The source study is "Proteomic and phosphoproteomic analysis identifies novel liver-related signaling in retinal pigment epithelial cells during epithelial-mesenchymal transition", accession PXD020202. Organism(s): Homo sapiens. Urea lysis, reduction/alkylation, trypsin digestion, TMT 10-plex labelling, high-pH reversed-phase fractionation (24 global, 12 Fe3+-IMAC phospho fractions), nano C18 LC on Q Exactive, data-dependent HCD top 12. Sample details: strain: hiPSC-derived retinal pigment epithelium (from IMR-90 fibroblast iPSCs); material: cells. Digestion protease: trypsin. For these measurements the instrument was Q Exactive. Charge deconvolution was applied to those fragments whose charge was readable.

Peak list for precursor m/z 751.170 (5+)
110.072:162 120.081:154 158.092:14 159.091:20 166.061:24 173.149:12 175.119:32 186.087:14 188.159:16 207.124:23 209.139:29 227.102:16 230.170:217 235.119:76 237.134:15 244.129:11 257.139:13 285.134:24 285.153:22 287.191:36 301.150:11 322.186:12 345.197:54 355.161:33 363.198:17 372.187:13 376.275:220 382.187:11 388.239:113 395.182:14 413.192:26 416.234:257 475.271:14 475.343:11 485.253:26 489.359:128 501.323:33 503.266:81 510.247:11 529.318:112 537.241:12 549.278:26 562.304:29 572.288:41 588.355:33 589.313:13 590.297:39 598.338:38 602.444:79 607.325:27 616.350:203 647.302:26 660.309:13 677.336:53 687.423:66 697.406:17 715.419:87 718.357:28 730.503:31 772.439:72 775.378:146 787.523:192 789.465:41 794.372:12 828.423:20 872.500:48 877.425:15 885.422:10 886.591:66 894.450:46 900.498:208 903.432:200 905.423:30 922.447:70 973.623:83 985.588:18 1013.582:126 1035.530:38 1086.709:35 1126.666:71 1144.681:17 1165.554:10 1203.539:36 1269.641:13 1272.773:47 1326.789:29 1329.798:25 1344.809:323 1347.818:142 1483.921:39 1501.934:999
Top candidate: [+229.1629]-DASSQGFLPHFQHFATQAIHVGQDPEQWTSR (prob. 0.99)
Elemental formula: C165[13C]4H244N47[15N]O50; Calculated mass: 3750.8130 Da; Intensity explained: 35%; Organism: Homo sapiens; Neutral mass: 3750.814 Da; Order taken from the database: P9-H10, F11-V21, G22-D24, P25-E26, T29-S30
Interpreted peaks: 110.072 [immonium H]; 120.081 [immonium F]; 158.092 [y1-NH3+]; 159.091 [immonium W]; 175.119 [y1+]; 230.170 [intact tag]; 301.150 [internal ATQ]; 322.186 [internal AIH]; 345.197 [b1+]; 355.161 [internal PEQ]; 363.198 [y3+]; 372.187 [internal ATQA]; 382.187 [internal PHF]; 388.239 [a2+]; 395.182 [y6-NH3++]; 413.192 [internal HFQ]; 416.234 [b2+]; 475.271 [a3+]; 485.253 [b3-H2O+]; 503.266 [b3+]; 510.247 [internal PHFQ]; 549.278 [y4+]; 562.304 [a4+]; 572.288 [b4-H2O+]; 590.297 [b4+]; 647.302 [internal PHFQH]; 660.309 [y5-NH3+]; 677.336 [y5+]; 718.357 [b5+]; 775.378 [b6+]; 794.372 [internal PHFQHF]; 885.422 [y7-H2O+]; 894.450 [a7+]; 903.432 [y7+]; 905.423 [b7-NH3+]; 922.447 [b7+]; 1035.530 [b8+]; 1203.539 [y10+]; 1269.641 [b10+]